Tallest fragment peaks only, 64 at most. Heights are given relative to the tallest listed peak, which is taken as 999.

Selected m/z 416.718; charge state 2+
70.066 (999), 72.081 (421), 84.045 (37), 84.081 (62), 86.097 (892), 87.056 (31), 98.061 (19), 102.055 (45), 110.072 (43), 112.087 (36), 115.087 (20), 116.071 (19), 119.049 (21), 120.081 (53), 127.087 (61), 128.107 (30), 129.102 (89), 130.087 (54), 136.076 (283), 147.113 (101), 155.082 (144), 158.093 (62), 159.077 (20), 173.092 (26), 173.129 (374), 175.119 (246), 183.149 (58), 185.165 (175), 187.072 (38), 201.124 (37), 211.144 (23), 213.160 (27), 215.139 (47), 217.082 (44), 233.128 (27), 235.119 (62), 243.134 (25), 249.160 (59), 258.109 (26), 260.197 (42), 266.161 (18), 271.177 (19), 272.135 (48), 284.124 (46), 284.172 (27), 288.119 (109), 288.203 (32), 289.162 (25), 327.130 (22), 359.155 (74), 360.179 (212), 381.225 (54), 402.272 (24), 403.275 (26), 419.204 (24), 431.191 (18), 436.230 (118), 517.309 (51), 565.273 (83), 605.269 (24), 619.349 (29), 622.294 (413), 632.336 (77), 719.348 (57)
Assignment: LPGEFNR (confident, 99%)
Mods: none | Intensity explained: 59% | Bonds covered: 6 of 6 | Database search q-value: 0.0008 | Precursor neutral mass: 831.421 Da | Order not fixed by the main ion series: none
Peaks accounted for:
- y1, 175.119
- y2, 289.162
- y3, 436.230
- y4, 565.273
- y5, 622.294
- y6, 719.348
- y6++, 360.179
- b2, 211.144
- y1-NH3, 158.093
- y2-NH3, 272.135
- y3-NH3, 419.204
- y5-NH3, 605.269
- a2, 183.149
- internal PG-CO, 127.087
- internal PG, 155.082
- internal GE-CO, 159.077
- internal GE, 187.072
- internal PGE, 284.124
- internal PGEF, 431.191
- immonium P, 70.066
- immonium E-H2O, 84.045
- immonium L/I, 86.097
- immonium N, 87.056
- immonium E, 102.055
- immonium R-NH3, 112.087
- immonium F, 120.081

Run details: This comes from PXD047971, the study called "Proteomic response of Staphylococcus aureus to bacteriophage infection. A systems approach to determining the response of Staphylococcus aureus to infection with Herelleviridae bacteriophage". Organism: Staphylococcus aureus. The sample: strain: SA191REV (sequence type 239); material: cells; medium: LB. Digestion was done with trypsin. What were the spectra measured on? Q Exactive HF.